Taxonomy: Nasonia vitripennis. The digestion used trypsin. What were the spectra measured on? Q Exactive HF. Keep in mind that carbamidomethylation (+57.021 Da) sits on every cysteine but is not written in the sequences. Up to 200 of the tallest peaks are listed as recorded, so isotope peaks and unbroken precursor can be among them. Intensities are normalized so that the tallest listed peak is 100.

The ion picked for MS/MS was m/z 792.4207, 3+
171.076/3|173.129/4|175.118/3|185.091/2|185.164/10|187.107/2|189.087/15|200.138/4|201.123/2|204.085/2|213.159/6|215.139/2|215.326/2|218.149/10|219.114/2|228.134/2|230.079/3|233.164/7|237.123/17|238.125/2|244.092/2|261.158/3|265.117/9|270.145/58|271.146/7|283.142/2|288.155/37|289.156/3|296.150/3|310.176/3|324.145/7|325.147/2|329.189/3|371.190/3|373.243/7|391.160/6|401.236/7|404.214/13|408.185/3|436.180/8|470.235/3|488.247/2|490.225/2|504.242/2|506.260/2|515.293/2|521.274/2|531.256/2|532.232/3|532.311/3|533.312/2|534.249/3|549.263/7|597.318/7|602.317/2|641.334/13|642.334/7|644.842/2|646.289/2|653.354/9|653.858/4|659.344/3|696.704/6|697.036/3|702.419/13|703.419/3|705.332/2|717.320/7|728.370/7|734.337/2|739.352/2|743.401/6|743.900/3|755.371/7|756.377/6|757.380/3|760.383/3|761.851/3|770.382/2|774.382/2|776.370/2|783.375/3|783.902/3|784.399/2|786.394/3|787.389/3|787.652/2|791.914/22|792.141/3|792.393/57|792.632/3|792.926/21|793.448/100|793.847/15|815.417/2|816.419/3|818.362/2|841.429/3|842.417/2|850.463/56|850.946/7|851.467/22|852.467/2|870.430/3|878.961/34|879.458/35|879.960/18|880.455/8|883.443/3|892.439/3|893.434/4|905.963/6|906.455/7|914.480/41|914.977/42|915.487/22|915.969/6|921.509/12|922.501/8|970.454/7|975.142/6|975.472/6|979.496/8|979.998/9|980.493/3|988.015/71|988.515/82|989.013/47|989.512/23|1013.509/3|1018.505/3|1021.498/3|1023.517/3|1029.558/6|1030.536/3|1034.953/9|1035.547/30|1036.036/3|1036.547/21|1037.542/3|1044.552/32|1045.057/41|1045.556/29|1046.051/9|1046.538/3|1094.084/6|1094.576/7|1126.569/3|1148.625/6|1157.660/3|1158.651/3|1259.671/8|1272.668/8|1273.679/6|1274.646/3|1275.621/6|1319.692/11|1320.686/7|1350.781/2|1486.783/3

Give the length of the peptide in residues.
Residues: 23.

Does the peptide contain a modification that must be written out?
None to report.

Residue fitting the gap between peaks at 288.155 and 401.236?
Gap 113.081: leucine or isoleucine (L/I), residue mass 113.084.

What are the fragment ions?
218.149 y2, 404.214 y4, 532.311 y5, 702.419 y7, 1029.558 y10, 515.293 y10 2+, 1157.660 y11, 743.401 y14 2+, 878.961 y17 2+, 914.480 y18 2+, 988.015 y19 2+, 1044.552 y20 2+, 696.704 y20 3+, 1094.084 y21 2+, 189.087 b2, 288.155 b3, 401.236 b4, 200.138 y2-H2O, 201.123 y2-NH3, 905.963 y18-NH3 2+, 979.496 y19-NH3 2+, 1035.547 y20-H2O 2+, 1036.036 y20-NH3 2+, 171.076 b2-H2O, 270.145 b3-H2O, 373.243 a4, 185.164 VI-CO internal, 187.107 SV internal, 213.159 VI internal, 219.114 FA internal, 233.164 IF-CO internal, 244.092 AGD internal, 261.158 IF internal, 391.160 FAGD internal, 271.146 b3-H2O isotope, 289.156 b3 isotope, 533.312 y5 isotope, 697.036 y20 3+ isotope, 703.419 y7 isotope, 743.900 y14 2+ isotope, 879.458 y17 2+ isotope, 879.960 y17 2+ 2nd isotope, 880.455 y17 2+ 3rd isotope, 914.977 y18 2+ isotope, 979.998 y19-NH3 2+ isotope, 980.493 y19-NH3 2+ 2nd isotope, 988.515 y19 2+ isotope, 989.013 y19 2+ 2nd isotope, 989.512 y19 2+ 3rd isotope, 1045.057 y20 2+ isotope, 1045.556 y20 2+ 2nd isotope, 1046.051 y20 2+ 3rd isotope, 1094.576 y21 2+ isotope

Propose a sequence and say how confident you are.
{"TSVIFAGDVNVDKNNVGIKGEAK": "99%"}